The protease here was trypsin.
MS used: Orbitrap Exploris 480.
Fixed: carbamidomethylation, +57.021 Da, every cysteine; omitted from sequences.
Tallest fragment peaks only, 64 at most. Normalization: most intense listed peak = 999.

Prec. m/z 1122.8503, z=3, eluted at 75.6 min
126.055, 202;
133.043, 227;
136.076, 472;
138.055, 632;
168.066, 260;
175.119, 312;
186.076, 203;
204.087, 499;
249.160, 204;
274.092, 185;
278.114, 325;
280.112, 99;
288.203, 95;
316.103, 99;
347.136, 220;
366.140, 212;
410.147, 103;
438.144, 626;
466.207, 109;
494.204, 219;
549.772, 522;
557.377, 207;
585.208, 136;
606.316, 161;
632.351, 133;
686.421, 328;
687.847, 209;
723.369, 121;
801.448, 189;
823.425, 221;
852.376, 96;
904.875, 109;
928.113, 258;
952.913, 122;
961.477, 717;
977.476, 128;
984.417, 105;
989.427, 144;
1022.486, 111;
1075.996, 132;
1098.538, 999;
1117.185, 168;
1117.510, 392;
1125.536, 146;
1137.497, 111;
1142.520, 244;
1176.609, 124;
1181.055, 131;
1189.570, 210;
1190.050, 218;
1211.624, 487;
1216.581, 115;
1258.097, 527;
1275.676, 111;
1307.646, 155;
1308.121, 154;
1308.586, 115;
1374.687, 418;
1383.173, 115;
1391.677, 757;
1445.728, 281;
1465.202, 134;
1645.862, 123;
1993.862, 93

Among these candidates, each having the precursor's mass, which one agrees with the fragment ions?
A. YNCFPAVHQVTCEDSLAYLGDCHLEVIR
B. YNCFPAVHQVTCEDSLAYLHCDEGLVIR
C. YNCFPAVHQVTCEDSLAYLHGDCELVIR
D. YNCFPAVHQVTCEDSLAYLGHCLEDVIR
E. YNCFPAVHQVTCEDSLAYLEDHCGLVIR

Select B (YNCFPAVHQVTCEDSLAYLHCDEGLVIR).

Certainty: 99%
Peak identities:
imm. C(cam)	133.043
imm. Y	136.076
y1	175.119
b2	278.114
y2	288.203
a3	410.147
b3	438.144
y9(2+)	549.772
y5	557.377
b4	585.208
y10(2+)	606.316
int. PAVHQV	632.351
y6	686.421
y11(2+)	687.847
y12(2+)	723.369
y7	801.448
y14(2+)	823.425
b7	852.376
b15(2+)	904.875
b16-NH3(2+)	952.913
y8	961.477
b8	989.427
y18(2+)	1075.996
y9	1098.538
p-NH3(3+)	1117.185
b9	1117.510
y19(2+)	1125.536
y20-NH3(2+)	1181.055
y20(2+)	1189.570
y10	1211.624
b10	1216.581
y21(2+)	1258.097
y22(2+)	1307.646
y11	1374.687
y24-NH3(2+)	1383.173
y24(2+)	1391.677
y12	1445.728
y25(2+)	1465.202
y14	1645.862